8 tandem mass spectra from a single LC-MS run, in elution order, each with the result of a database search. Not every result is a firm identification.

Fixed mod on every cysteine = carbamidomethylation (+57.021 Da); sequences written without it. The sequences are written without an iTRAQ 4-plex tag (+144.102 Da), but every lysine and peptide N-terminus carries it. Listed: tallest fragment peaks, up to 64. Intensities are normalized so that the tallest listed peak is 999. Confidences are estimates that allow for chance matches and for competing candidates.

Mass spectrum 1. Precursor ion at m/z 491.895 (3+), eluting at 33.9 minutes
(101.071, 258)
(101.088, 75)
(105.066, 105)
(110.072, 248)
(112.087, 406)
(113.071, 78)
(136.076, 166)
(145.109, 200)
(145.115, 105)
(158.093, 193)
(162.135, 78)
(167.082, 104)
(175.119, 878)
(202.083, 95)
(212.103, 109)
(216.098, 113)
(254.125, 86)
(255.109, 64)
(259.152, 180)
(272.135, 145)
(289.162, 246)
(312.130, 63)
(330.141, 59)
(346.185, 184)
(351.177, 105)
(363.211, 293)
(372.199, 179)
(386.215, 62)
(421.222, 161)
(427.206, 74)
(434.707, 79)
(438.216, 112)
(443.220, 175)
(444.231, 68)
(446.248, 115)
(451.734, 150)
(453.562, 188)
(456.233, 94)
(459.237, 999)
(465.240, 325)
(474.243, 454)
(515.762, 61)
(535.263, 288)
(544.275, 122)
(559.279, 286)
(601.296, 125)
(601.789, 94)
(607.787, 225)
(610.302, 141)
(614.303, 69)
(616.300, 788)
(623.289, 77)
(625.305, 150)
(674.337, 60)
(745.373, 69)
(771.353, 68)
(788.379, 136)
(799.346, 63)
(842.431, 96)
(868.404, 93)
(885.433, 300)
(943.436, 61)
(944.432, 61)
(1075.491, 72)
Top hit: NSQPNRYT(+79.97)NR
Chance of being right: 99%
Formula: C54[13C]3H93N21[15N]O22P
Residues the ladder does not order: P4-R6, Y7-T8
Explained peaks: imm. Q at 101.071 | imm. R-NH3 at 112.087 | imm. Y at 136.076 | tag ion at 145.109 | y1-NH3 at 158.093 | y1 at 175.119 | internal PN at 212.103 | internal SQ at 216.098 | b1 at 259.152 | y2-NH3 at 272.135 | y2 at 289.162 | b2 at 346.185 | y3-H3PO4 at 372.199 | b6++ at 421.222 | a3 at 446.248 | y7-H3PO4++ at 451.734 | b3-H2O at 456.233 | precursor-H3PO4+++ at 459.237 | b3 at 474.243 | y8-H3PO4++ at 515.762 | y4-H3PO4 at 535.263 | b8-H3PO4++ at 544.275 | y9-H3PO4++ at 559.279 | b9-H3PO4++ at 601.296

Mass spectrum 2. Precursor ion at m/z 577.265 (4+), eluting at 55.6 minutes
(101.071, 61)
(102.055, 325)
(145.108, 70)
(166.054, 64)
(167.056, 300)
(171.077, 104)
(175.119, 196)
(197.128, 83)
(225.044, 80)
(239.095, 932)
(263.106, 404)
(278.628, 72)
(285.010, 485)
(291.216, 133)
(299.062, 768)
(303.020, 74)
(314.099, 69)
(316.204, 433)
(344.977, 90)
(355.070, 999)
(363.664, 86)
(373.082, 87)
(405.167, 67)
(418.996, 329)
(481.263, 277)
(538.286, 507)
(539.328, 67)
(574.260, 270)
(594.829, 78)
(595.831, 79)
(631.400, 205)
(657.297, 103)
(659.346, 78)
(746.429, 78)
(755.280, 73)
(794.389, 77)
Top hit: SASS(+79.97)DTSEELNSQDSPKR
Chance of being right: 25%
Could also be: S(+79.97)ASSDTSEELNSQDSPKR (prob. 25%); SAS(+79.97)SDTSEELNSQDSPKR (prob. 25%); SASSDTS(+79.97)EELNSQDSPKR (prob. 10%)
Explained peaks under the best match: imm. Q at 101.071 | imm. E at 102.055 | tag ion at 145.108 | y1 at 175.119 | y4++ at 316.204 | y7++ at 481.263 | y8++ at 538.286 | b5-H3PO4 at 574.260 | y9++ at 594.829 | y4 at 631.400 | y10++ at 659.346 | y5 at 746.429 | b6-H2O at 755.280

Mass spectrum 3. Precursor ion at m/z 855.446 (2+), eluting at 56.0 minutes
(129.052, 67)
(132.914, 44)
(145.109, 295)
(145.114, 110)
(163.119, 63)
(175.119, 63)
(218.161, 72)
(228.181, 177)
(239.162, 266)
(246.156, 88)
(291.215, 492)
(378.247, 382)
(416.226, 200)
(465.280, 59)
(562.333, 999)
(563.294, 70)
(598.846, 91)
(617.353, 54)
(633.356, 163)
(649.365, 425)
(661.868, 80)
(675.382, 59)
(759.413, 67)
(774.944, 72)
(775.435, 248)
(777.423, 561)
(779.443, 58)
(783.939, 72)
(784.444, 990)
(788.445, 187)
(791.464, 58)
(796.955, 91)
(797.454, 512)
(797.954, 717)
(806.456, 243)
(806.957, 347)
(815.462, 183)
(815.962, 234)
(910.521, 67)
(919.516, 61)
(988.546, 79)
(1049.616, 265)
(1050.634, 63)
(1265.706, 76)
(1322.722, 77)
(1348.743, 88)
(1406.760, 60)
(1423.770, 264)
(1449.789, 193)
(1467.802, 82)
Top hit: TTS(+79.97)FKGASPSSK
Chance of being right: 95%
Could also be: TT(+79.97)SFKGASPSSK (prob. 5%)
Formula: C63[13C]9H121N17[15N]3O25P
Residues the ladder does not order: T2-S3, G6-A7
Explained peaks under the best match: tag ion at 145.109 | a1 at 218.161 | b1 at 246.156 | y1 at 291.215 | y2 at 378.247 | b3-H3PO4 at 416.226 | y3 at 465.280 | y4 at 562.333 | b4-H3PO4 at 563.294 | y9++ at 598.846 | y10-H3PO4++ at 633.356 | y5 at 649.365 | y7-H2O at 759.413 | y7 at 777.423 | precursor-H3PO4++ at 806.456 | precursor-H3PO4++ 13C at 806.957 | y8 at 1049.616 | y10-H3PO4 at 1265.706

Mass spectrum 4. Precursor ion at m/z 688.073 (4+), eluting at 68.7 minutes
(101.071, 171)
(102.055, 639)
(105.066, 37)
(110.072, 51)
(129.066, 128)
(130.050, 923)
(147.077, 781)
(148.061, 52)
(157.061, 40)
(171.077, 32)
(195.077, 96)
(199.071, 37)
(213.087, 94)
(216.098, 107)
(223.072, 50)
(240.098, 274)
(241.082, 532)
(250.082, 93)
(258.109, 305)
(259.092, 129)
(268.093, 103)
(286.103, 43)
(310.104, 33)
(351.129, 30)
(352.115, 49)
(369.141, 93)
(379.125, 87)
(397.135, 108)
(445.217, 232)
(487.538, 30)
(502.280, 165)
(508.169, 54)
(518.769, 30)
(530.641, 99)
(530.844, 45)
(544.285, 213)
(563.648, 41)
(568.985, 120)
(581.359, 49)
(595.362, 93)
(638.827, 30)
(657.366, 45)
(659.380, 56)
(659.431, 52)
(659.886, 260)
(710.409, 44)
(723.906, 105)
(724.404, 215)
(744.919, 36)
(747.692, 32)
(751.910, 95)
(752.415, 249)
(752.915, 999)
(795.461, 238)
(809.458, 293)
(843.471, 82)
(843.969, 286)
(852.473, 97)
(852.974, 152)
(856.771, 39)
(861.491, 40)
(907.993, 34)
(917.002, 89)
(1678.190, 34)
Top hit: KLEKEEEEGISQES(+79.97)SEEEQ
Chance of being right: 50%
Could also be: KLEKEEEEGISQESS(+79.97)EEEQ (prob. 45%); KLEKEEEEGIS(+79.97)QESSEEEQ (prob. 5%)
Explained peaks under the best match: imm. Q at 101.071 | imm. E at 102.055 | y1-H2O at 129.066 | y1-NH3 at 130.050 | y1 at 147.077 | internal SQ at 216.098 | y2-H2O at 258.109 | y2-NH3 at 259.092 | b9+++ at 502.280 | b5++ at 530.844 | b11+++ at 568.985 | b6++ at 595.362 | b3 at 659.431 | b7++ at 659.886 | b8++ at 724.404 | b9++ at 752.915 | b10++ at 809.458 | b11-H2O++ at 843.969 | b11++ at 852.974 | b12-H2O++ at 907.993 | b12++ at 917.002

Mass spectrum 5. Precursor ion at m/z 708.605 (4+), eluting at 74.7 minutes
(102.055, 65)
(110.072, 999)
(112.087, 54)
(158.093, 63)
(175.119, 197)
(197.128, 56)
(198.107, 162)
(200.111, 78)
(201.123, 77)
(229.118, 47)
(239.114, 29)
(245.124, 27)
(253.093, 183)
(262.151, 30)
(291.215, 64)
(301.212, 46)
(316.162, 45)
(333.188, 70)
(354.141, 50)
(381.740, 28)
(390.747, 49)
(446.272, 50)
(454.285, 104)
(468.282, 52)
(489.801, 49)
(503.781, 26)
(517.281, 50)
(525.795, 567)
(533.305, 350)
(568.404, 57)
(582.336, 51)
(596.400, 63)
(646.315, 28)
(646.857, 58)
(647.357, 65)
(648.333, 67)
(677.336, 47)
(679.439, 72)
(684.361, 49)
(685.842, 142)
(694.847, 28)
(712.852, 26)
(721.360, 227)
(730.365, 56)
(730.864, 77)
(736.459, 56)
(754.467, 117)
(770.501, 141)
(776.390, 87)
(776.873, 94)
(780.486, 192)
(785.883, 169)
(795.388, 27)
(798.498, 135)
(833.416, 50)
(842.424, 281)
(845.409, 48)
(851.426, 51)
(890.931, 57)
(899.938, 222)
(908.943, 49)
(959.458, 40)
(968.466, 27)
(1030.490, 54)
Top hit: RPVVTTHDLEAPSRANS(+79.97)QDSLASR
Chance of being right: 98%
Formula: C111[13C]3H192N38[15N]O43P
Residues the ladder does not order: P2-V4, A11-S17
Explained peaks: imm. E at 102.055 | imm. H at 110.072 | imm. R-NH3 at 112.087 | y1-NH3 at 158.093 | y1 at 175.119 | internal PV at 197.128 | internal VT at 201.123 | internal DL at 229.118 | internal TH at 239.114 | y2-NH3 at 245.124 | internal HD at 253.093 | y2 at 262.151 | b1 at 301.212 | y3-NH3 at 316.162 | y3 at 333.188 | internal THD at 354.141 | b6-H2O++ at 390.747 | y4 at 446.272 | b7++ at 468.282 | b8-NH3++ at 517.281 | b8++ at 525.795 | y5 at 533.305 | a4 at 568.404 | b9++ at 582.336 | b4 at 596.400 | b10++ at 646.857 | b10++ 13C at 647.357 | y6 at 648.333 | b5-H2O at 679.439 | y13-H3PO4++ at 685.842 | y14-H3PO4++ at 721.360 | a6 at 770.501 | y7 at 776.390 | b6-H2O at 780.486 | y15-H3PO4++ at 785.883 | b6 at 798.498 | y16-H3PO4++ at 842.424 | y8-H3PO4 at 845.409 | y17-H3PO4++ at 899.938 | y9-H3PO4 at 959.458 | y18-H3PO4++ at 968.466 | y10-H3PO4 at 1030.490

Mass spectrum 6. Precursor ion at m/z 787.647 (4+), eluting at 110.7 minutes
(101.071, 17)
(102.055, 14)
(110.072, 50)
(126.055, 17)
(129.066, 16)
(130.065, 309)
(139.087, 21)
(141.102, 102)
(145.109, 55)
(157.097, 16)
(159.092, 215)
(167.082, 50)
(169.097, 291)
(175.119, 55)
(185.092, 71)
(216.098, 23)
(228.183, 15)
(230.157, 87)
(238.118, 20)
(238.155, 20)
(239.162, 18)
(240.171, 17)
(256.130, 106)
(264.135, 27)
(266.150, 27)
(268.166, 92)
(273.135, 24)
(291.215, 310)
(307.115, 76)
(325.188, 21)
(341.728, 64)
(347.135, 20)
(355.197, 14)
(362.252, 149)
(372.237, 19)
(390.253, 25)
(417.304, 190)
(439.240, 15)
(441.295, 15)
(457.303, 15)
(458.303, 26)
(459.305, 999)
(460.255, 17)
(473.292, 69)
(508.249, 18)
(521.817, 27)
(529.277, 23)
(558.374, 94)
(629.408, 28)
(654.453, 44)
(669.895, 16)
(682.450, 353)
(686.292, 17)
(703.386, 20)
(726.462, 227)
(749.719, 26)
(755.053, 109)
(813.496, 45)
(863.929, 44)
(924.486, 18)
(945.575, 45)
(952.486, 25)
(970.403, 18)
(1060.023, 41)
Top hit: KPPAPPS(+79.97)PVQSQS(+79.97)PSTNWSPAVPAK
Chance of being right: 60%
Could also be: KPPAPPS(+79.97)PVQS(+79.97)QSPSTNWSPAVPAK (prob. 15%); KPPAPPS(+79.97)PVQSQSPS(+79.97)TNWSPAVPAK (prob. 15%); KPPAPPS(+79.97)PVQSQSPST(+79.97)NWSPAVPAK (prob. 10%)
Explained peaks under the best match: imm. Q at 101.071 | internal PA-CO at 141.102 | tag ion at 145.109 | internal PS-CO at 157.097 | imm. W at 159.092 | internal PS-H2O at 167.082 | internal PA at 169.097 | internal PS at 185.092 | internal QS at 216.098 | y3++ at 230.157 | internal SPA-H2O at 238.118 | internal SPA at 256.130 | internal PPA at 266.150 | internal PAV at 268.166 | y1 at 291.215 | internal PVQ at 325.188 | b4++ at 341.728 | internal SPAV at 355.197 | y2 at 362.252 | b5++ at 390.253 | b1 at 417.304 | y3-H2O at 441.295 | y3 at 459.305 | internal PPAPP at 460.255 | b7-H3PO4++ at 473.292 | b8-H3PO4++ at 521.817 | y4 at 558.374 | y5 at 629.408 | a4 at 654.453 | b4 at 682.450 | internal PPS(+79.97)PVQ at 686.292 | y6 at 726.462 | y7 at 813.496 | b7-H3PO4 at 945.575

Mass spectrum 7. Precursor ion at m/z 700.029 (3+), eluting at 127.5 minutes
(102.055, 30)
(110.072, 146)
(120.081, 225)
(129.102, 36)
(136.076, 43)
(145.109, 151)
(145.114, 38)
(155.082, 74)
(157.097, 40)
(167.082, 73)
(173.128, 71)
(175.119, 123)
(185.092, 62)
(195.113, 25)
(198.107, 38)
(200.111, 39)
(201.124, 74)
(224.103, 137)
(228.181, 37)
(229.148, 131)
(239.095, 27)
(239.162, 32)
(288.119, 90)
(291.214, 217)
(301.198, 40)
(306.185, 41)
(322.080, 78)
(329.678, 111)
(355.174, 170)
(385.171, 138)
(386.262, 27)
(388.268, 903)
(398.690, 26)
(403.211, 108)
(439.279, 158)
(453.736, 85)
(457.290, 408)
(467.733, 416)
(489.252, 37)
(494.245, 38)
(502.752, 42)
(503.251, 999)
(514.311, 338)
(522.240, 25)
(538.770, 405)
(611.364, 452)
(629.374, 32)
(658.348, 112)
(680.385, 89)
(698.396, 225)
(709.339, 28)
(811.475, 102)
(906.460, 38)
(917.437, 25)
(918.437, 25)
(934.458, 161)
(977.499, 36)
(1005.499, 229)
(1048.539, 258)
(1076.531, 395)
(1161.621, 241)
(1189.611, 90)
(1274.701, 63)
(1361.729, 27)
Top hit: RPMEFEAALLSPGS(+79.97)PK
Chance of being right: 99%
Formula: C85[13C]6H149N22[15N]2O28PS
Residues the ladder does not order: R1-E4, P12-S14
Explained peaks: imm. E at 102.055 | imm. F at 120.081 | tag ion at 145.109 | internal PG at 155.082 | internal SP-CO at 157.097 | internal SP-H2O at 167.082 | internal LS-CO at 173.128 | internal SP at 185.092 | internal LS at 201.124 | y3-H3PO4++ at 229.148 | y1 at 291.214 | y5-H3PO4++ at 306.185 | internal PGS(+79.97) at 322.080 | b4++ at 329.678 | y5++ at 355.174 | y2 at 388.268 | y6++ at 398.690 | b5++ at 403.211 | y3-H3PO4 at 457.290 | b6++ at 467.733 | b7-H2O++ at 494.245 | b7++ at 503.251 | y4-H3PO4 at 514.311 | b8++ at 538.770 | y5-H3PO4 at 611.364 | b4 at 658.348 | y6-H3PO4 at 698.396 | y5 at 709.339 | y7-H3PO4 at 811.475 | a6 at 906.460 | b6-NH3 at 917.437 | b6-NH3 13C at 918.437 | b6 at 934.458 | a7 at 977.499 | b7 at 1005.499 | a8 at 1048.539 | b8 at 1076.531 | a9 at 1161.621 | b9 at 1189.611

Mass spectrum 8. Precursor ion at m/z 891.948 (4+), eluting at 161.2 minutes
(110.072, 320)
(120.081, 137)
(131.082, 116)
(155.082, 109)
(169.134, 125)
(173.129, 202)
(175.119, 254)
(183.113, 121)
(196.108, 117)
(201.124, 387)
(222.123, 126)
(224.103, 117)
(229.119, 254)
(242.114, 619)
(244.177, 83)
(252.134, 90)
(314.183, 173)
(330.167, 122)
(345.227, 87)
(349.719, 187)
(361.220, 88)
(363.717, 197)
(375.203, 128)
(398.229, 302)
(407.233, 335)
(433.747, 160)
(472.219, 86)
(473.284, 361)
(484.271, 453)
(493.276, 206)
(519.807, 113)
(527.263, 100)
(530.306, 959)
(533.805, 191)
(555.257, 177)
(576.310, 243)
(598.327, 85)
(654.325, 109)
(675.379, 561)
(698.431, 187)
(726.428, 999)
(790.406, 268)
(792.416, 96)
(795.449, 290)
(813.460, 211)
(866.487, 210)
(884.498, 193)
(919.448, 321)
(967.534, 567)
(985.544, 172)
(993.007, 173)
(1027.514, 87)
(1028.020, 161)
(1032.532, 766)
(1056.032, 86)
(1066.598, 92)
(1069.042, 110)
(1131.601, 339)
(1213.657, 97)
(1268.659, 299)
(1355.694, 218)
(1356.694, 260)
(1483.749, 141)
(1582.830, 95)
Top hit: VTQGPVSATVEVTS(+79.97)PTGFVQSHVLEDVSQSVR
Chance of being right: 95%
Formula: C148[13C]3H247N41[15N]O55P
Residues the ladder does not order: P5-V6, V10-E11, V12-S14, P15-F18, S28-Q29, S30-V31
Explained peaks: imm. H at 110.072 | imm. F at 120.081 | internal GP at 155.082 | internal TV-CO at 173.129 | y1 at 175.119 | internal TV-H2O at 183.113 | internal TV at 201.124 | internal VE at 229.119 | b1 at 244.177 | internal TVE at 330.167 | b2 at 345.227 | y3 at 361.220 | internal FVQ at 375.203 | b3 at 473.284 | b4 at 530.306 | y5 at 576.310 | y6 at 675.379 | a6 at 698.431 | b6 at 726.428 | y7 at 790.406 | b7-H2O at 795.449 | b7 at 813.460 | b8-H2O at 866.487 | b8 at 884.498 | y8 at 919.448 | b9-H2O at 967.534 | b9 at 985.544 | y18++ at 993.007 | y19-H3PO4++ at 1027.514 | y19-H3PO4++ 13C at 1028.020 | y9 at 1032.532 | b10-H2O at 1066.598 | y10 at 1131.601 | b11 at 1213.657 | y11 at 1268.659 | y12 at 1355.694 | y12 13C at 1356.694 | y13 at 1483.749 | y14 at 1582.830

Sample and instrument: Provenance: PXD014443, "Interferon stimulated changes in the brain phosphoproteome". Organism(s): Mus musculus. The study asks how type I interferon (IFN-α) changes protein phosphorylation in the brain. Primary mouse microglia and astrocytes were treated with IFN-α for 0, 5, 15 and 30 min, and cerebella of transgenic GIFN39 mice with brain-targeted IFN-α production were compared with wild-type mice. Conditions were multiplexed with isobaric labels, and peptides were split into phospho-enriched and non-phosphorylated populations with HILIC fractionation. The sample was digested using trypsin. Instrument | Q Exactive.